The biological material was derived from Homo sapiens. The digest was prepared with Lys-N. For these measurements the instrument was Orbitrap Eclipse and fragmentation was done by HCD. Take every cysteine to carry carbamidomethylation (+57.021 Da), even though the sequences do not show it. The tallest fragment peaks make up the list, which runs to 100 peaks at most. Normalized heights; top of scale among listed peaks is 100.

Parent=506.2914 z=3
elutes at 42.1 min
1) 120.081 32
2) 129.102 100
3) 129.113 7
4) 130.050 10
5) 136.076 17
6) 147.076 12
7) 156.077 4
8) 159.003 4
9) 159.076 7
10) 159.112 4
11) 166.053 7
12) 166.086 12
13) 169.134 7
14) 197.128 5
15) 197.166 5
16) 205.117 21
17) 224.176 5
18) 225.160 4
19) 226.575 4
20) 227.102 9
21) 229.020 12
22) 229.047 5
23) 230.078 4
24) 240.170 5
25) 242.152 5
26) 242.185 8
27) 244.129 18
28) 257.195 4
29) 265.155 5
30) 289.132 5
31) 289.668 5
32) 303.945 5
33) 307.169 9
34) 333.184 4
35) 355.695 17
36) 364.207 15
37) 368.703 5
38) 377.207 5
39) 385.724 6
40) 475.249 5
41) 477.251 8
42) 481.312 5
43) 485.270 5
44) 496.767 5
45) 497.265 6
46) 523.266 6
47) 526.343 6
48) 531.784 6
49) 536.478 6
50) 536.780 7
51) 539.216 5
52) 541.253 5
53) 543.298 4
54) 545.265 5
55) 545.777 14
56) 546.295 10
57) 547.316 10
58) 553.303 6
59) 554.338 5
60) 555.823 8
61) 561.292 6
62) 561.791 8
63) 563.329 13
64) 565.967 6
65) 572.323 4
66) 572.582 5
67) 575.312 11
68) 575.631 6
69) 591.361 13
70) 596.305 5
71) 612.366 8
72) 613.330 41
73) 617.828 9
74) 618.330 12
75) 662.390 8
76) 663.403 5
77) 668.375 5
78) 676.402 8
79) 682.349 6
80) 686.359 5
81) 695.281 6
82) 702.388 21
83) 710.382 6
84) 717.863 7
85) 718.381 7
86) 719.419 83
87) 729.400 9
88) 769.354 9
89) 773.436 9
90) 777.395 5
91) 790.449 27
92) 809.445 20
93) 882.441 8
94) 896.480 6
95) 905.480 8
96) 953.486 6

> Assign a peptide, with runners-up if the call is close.
KKIQNDAGVRIQF
Probability: 0.99
Competing matches: nothing close

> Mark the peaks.
120.08 imm. F, 129.10 b2(2+), 129.11 imm. R, 166.09 y1, 230.08 int ND, 240.17 b2-NH3, 242.19 int KI, 257.20 b2, 355.70 b6-NH3(2+), 364.21 b6(2+), 481.31 b4-NH3, 546.30 y4-NH3, 547.32 b10-NH3(2+), 555.82 b10(2+), 563.33 y4, 612.37 b11(2+), 662.39 y5, 676.40 b12(2+), 702.39 y6-NH3, 710.38 b6-NH3, 719.42 y6, 773.44 y7-NH3, 790.45 y7, 905.48 y8

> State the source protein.
Far upstream element-binding protein 1 (FUBP1, Q96AE4), residues 299 to 311 (not unique: other genes encoding it, 2).

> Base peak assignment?
It is b2(2+) at m/z 129.102: the first 2 residues (KK), charge 2+.